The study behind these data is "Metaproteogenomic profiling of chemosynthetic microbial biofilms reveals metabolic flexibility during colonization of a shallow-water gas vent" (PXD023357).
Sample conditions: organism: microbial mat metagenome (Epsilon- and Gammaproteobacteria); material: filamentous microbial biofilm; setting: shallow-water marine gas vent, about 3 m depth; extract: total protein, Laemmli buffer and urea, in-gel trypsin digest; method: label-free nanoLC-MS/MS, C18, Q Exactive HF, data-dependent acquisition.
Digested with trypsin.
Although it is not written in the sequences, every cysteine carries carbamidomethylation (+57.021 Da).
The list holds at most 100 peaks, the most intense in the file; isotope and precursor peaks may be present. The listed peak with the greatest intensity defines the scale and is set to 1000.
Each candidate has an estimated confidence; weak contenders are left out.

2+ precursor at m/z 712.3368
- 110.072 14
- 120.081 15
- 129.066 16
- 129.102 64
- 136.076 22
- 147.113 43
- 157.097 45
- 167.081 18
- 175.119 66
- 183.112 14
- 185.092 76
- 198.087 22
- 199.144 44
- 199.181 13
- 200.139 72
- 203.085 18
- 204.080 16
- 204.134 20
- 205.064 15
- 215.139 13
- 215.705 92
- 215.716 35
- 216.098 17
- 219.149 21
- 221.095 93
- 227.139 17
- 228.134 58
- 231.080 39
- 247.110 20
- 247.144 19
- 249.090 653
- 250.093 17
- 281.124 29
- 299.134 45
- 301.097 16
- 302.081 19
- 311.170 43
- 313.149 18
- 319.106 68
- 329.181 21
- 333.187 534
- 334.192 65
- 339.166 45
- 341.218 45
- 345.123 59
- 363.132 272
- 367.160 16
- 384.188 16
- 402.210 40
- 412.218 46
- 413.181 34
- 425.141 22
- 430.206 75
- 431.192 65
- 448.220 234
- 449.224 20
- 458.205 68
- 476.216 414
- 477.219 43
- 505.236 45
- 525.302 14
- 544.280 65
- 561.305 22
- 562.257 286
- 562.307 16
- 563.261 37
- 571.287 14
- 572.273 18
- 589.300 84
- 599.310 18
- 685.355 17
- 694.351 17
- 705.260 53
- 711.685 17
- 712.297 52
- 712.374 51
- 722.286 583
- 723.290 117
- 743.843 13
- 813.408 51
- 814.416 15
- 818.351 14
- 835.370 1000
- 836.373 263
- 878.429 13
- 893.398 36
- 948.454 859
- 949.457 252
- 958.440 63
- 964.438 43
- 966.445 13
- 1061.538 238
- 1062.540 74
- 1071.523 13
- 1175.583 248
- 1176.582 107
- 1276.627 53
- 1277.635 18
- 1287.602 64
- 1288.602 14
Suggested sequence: M(+15.99)TNIILCGGS(+27.99)GTR, probability 85%
Modifications: oxidation on M1 and formylation on S10
Molecular formula: C56H98N18O21S2
Backbone bonds with an ion: 10 of 12
Observed mass: 1422.659 Da
Order taken from the database: G9-S10, G11-T12
Annotation: 175.119: y1, 185.092: b2-64, 198.087: internal TN-18, 200.139: internal NI-28, 216.098: internal TN, 221.095: a2, 228.134: internal NI, 231.080: b2-18, 249.090: b2, 250.093: b2 iso1, 299.134: b3-64, 311.170: internal TNI-18, 329.181: internal TNI, 333.187: y3, 334.192: y3 iso1, 341.218: internal NII, 345.123: b3-18, 363.132: b3, 412.218: b4-64, 430.206: y4-18, 431.192: y4-17, 448.220: a4, 449.224: a4 iso1, 458.205: b4-18, 476.216: b4, 477.219: b4 iso1, 505.236: y5, 525.302: b5-64, 561.305: a5, 562.257: y6, 562.307: a5 iso1, 563.261: y6 iso1, 571.287: b5-18, 572.273: b5-17, 589.300: b5, 685.355: b6-17, 705.260: y7-17, 722.286: y7, 723.290: y7 iso1, 818.351: y8-17, 835.370: y8, 836.373: y8 iso1, 948.454: y9, 949.457: y9 iso1, 958.440: b9-18, 1061.538: y10, 1062.540: y10 iso1, 1175.583: y11, 1176.582: y11 iso1, 1276.627: y12, 1277.635: y12 iso1